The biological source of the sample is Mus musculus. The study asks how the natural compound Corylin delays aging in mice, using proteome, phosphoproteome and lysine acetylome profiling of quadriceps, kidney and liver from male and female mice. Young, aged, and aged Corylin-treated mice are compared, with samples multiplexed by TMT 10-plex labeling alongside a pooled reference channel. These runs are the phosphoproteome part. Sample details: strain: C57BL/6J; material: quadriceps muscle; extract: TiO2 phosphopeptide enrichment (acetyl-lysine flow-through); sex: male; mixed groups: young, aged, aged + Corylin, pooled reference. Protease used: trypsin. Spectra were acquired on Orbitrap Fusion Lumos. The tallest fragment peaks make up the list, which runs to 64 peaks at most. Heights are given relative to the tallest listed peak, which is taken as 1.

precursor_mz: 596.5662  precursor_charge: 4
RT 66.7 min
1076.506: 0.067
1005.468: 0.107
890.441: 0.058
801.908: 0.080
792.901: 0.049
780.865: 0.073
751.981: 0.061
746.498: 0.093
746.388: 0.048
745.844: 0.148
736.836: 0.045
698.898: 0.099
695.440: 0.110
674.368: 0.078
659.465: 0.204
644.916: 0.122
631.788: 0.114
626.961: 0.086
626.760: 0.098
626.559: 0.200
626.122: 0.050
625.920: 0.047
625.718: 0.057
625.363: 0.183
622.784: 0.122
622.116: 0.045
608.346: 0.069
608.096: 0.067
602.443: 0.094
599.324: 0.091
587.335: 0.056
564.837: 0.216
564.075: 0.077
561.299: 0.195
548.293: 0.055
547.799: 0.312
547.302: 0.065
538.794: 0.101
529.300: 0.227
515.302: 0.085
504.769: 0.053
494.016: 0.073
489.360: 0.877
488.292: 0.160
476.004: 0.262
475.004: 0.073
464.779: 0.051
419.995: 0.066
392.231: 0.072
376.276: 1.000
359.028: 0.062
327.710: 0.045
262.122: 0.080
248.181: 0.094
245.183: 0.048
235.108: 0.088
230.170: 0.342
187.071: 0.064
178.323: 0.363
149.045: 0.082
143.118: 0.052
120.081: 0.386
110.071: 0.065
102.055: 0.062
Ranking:
#1 SGDGK(+229.16)SEDAGELDFSGLLK(+229.16)	near certain
Mods: a TMT 6/10/11-plex tag on K5 and a TMT 6/10/11-plex tag on K19; Molecular formula: C97[13C]8H169N23[15N]2O37; Monoisotopic mass: 2382.2320 Da; Error: +1.5 ppm; From protein: Myosin-binding protein C, fast-type (Mybpc2, Q5XKE0); Protein positions: 167-185; Order not fixed by the main ion series: S1-K5, S6-E7, G10-E11, L12-D13
Peaks accounted for: 376.276 = y1; 489.360 = y2; 245.183 = y2++; 602.443 = y3; 659.465 = y4; 746.498 = y5; 674.368 = b5; 890.441 = b7; 1005.468 = b8; 1076.506 = b9; 631.788 = b11++; 745.844 = b13++; 622.784 = b11-H2O++; 736.836 = b13-H2O++; 587.335 = internal GDGK(+229.16); 102.055 = immonium E; 120.081 = immonium F; 230.170 = whole tag